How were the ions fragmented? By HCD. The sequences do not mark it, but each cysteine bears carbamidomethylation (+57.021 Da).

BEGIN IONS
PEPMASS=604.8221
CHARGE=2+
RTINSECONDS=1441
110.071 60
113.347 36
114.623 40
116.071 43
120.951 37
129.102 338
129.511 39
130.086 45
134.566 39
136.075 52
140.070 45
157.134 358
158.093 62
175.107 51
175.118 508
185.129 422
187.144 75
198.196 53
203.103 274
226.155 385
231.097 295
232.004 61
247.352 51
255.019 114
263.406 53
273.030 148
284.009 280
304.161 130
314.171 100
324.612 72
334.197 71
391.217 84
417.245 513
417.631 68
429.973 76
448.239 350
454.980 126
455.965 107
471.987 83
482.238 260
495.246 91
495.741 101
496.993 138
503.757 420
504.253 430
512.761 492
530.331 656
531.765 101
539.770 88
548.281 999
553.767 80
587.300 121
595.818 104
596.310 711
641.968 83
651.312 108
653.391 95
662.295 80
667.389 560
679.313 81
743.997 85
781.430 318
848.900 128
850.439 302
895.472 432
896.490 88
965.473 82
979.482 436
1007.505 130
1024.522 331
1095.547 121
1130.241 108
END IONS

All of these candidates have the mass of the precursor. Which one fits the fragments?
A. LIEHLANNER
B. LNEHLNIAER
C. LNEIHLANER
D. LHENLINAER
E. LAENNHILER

Select E (LAENNHILER). Number of matched b and y ions: 4 for A, 4 for B, 4 for C, 4 for D and 17 for E.

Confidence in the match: very strong, 99%
Annotated peaks: 175.118 (y1) | 304.161 (y2) | 417.245 (y3) | 530.331 (y4) | 667.389 (y5) | 334.197 (y5²⁺) | 781.430 (y6) | 391.217 (y6²⁺) | 895.472 (y7) | 448.239 (y7²⁺) | 1024.522 (y8) | 512.761 (y8²⁺) | 1095.547 (y9) | 548.281 (y9²⁺) | 185.129 (b2) | 314.171 (b3) | 679.313 (b6) | 158.093 (y1-NH3) | 503.757 (y8-H2O²⁺) | 504.253 (y8-NH3²⁺) | 539.770 (y9-NH3²⁺) | 662.295 (b6-NH3) | 157.134 (a2) | 595.818 (precursor-H2O²⁺) | 596.310 (precursor-NH3²⁺) | 110.071 (Imm-H)